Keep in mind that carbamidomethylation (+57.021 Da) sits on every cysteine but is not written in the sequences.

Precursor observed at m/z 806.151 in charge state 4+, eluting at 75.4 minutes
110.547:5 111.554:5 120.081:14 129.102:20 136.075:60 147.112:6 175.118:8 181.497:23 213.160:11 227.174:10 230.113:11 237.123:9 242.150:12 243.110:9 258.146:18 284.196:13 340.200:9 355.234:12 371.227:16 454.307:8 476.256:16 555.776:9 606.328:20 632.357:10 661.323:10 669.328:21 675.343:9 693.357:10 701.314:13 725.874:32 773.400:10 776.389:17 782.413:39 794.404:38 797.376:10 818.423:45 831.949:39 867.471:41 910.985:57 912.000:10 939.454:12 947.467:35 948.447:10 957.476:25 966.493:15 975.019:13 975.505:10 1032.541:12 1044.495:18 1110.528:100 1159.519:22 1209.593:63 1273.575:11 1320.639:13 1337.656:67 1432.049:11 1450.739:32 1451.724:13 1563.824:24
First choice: KTQTFSTYSDNQSAVLIQVYEGERPMTK
Match probability: 99%
Mods: none
Chemical formula: C140H221N37O48S
Matched intensity: 88%
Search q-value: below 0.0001
Protein: Chaperonin protein BiP (TGME49_311720, A0A125YJG5)
Species: Toxoplasma gondii
Labelled peaks:
1110.528: y9+
1337.656: y11+
1209.593: y10+
136.075: imm(Y)
910.985: y16++
818.423: y7+
867.471: y15++
782.413: y13++
831.949: y14++
794.404: b7+
947.467: y8+
1450.739: y12+
725.874: y12++
957.476: b8+
1563.824: y13+
1159.519: b10+
669.328: y11++
606.328: b5+
129.102: y1-H2O+
1044.495: b9+
258.146: internal SAV
776.389: b7-H2O+
371.227: internal SAVL
476.256: y4+
966.493: y17-NH3++
120.081: imm(F)
701.314: b12++
1320.639: y11-NH3+
975.019: y17++
284.196: internal AVL
242.150: internal IQ
355.234: internal LIQ
939.454: b8-H2O+
1273.575: b11+
213.160: internal VL
230.113: y4-NH3++
632.357: y5+
773.400: y13-H2O++
693.357: b6+
555.776: y9++
243.110: internal NQ
675.343: b6-H2O+
340.200: b3-H2O+
454.307: internal VLIQ
147.112: y1+

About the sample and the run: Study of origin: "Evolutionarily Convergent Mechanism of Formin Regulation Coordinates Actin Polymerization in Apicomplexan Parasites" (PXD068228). Sample organism: Toxoplasma gondii ME49. The sample: strain: ME49; extract: in-gel tryptic digest. Protein digestion was performed with trypsin. Spectra from Orbitrap Eclipse.